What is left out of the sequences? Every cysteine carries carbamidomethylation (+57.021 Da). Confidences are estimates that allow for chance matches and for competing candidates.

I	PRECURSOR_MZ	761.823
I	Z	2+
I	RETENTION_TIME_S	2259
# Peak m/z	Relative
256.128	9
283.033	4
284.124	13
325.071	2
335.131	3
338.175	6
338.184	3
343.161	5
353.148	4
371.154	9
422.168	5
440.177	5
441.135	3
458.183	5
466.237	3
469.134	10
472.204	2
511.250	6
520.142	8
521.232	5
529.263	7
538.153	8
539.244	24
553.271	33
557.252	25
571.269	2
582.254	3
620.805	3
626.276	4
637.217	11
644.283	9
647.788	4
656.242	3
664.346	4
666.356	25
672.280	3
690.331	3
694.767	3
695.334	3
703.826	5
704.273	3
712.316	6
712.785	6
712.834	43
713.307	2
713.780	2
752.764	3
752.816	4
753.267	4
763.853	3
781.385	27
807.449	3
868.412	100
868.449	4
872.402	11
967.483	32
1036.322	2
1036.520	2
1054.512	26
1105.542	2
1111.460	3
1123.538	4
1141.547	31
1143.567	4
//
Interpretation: DS[+79.9663]VSSVSDISQYR
Match probability: 0.99
Runners-up: none
Elemental formula: C59H96N17O28P | Intensity explained: 72%
Peak identities:
* 868.412 = y(7)
* 712.834 = p-H3PO4^2
* 553.271 = y(4)
* 967.483 = y(8)
* 1141.547 = y(10)
* 781.385 = y(6)
* 1054.512 = y(9)
* 666.356 = y(5)
* 557.252 = b(6)-H3PO4
* 284.124 = b(3)-H3PO4
* 637.217 = b(6)-H2O
* 872.402 = b(9)-H3PO4
* 469.134 = b(4)
* 371.154 = b(4)-H3PO4
* 644.283 = b(7)-H3PO4
* 538.153 = b(5)-H2O
* 458.183 = b(5)-H3PO4
* 1123.538 = y(10)-H2O
* 752.816 = p-H2O^2
* 283.033 = b(2)
* 466.237 = y(3)
* 338.184 = y(2)
* 441.135 = a(4)
* 620.805 = y(11)^2
* 571.269 = y(10)^2
* 1036.520 = y(9)-H2O

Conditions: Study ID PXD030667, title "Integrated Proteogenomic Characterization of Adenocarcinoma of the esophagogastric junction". Material from Homo sapiens was analysed. Cleavage enzyme: trypsin. Recorded on autoflex.